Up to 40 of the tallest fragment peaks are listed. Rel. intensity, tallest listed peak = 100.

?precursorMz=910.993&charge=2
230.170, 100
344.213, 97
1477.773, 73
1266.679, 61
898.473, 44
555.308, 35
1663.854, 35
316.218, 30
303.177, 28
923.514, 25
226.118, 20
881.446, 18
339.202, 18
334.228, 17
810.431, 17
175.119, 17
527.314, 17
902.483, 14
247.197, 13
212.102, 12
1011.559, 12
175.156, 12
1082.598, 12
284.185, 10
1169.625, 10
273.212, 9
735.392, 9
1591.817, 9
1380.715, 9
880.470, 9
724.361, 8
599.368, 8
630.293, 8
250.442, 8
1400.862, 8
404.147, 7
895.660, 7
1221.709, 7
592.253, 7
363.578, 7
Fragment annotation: 175.12 [y1], 212.10 [internal PN], 226.12 [internal PQ], 230.17 [tag ion], 303.18 [y2], 316.22 [a1], 339.20 [internal LPQ], 344.21 [b1], 527.31 [a3], 555.31 [b3], 724.36 [internal PQLQEQ], 810.43 [b6], 880.47 [y7-H2O], 881.45 [y7-NH3], 898.47 [y7], 902.48 [prec-NH3^2], 923.51 [b7], 1011.56 [y8], 1082.60 [y9], 1169.63 [y10], 1266.68 [y11], 1380.72 [y12], 1477.77 [y13]
Shortlist: {"(+229.16)-NPNPSALPQLQEQR": 0.99}
Matched intensity: 79%; Bonds covered: 9 of 13; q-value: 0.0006; Source protein: Alpha-2-antiplasmin (Serpinf2, Q61247); Residues: 435-448; Taxon: Mus musculus; Neutral mass: 1819.971 Da; Order not shown by the fragments: P8-E12

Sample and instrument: Organism: Mus musculus. The sample: strain: C57BL/6J; genotype: wild type. Proteolysis: trypsin. Instrument = Orbitrap Fusion Lumos.